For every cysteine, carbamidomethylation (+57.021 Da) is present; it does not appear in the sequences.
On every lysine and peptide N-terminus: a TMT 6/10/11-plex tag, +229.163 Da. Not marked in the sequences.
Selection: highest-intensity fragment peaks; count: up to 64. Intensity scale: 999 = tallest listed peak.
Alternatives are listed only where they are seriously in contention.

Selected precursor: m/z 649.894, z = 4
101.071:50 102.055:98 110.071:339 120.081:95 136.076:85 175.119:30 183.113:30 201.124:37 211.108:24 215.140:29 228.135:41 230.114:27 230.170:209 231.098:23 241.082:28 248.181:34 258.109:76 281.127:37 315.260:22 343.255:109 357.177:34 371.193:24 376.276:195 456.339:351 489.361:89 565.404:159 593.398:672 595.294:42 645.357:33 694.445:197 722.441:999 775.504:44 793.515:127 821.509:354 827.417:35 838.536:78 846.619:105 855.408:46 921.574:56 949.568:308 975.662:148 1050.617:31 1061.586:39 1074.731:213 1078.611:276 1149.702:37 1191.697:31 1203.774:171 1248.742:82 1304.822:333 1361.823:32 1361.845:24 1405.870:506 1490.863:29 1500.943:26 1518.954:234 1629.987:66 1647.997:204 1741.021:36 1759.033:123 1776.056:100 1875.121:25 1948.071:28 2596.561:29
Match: LLHEVQELTTEVEKIK
Est. probability: 0.99
Mods: only the fixed ones
Formula: C109[13C]12H205N24[15N]3O34
Bond coverage: 15 of 15
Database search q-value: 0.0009
Organism: Homo sapiens
Precursor neutral mass: 2595.547 Da
Fragment matches: 101.071 = imm Q | 102.055 = imm E | 110.071 = imm H | 215.140 = int. LT | 228.135 = int. VQ | 230.114 = int. QE-CO | 230.170 = intact tag | 231.098 = int. TE | 258.109 = int. QE | 315.260 = a1+ | 343.255 = b1+ | 357.177 = int. EVQ | 371.193 = int. QEL | 376.276 = y1+ | 456.339 = b2+ | 489.361 = y2+ | 565.404 = a3+ | 593.398 = b3+ | 694.445 = a4+ | 722.441 = b4+ | 793.515 = a5+ | 821.509 = b5+ | 846.619 = y3+ | 921.574 = a6+ | 949.568 = b6+ | 975.662 = y4+ | 1050.617 = a7+ | 1061.586 = b7-NH3+ | 1074.731 = y5+ | 1078.611 = b7+ | 1191.697 = b8+ | 1203.774 = y6+ | 1304.822 = y7+ | 1405.870 = y8+ | 1500.943 = y9-H2O+ | 1518.954 = y9+ | 1629.987 = y10-H2O+ | 1647.997 = y10+ | 1759.033 = y11-NH3+ | 1776.056 = y11+ | 1875.121 = y12+ | 2596.561 = precursor+

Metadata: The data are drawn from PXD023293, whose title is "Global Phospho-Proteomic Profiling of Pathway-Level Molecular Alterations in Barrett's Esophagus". The biological source of the sample is Homo sapiens. Conditions of this sample: material: esophageal biopsy; multiplexed: Barrett's esophagus, paired adjacent normal and non-Barrett's control biopsies. Proteolysis: trypsin. MS instrument: Q Exactive HF-X. The software merged each recognised isotope cluster into one peak at charge 1.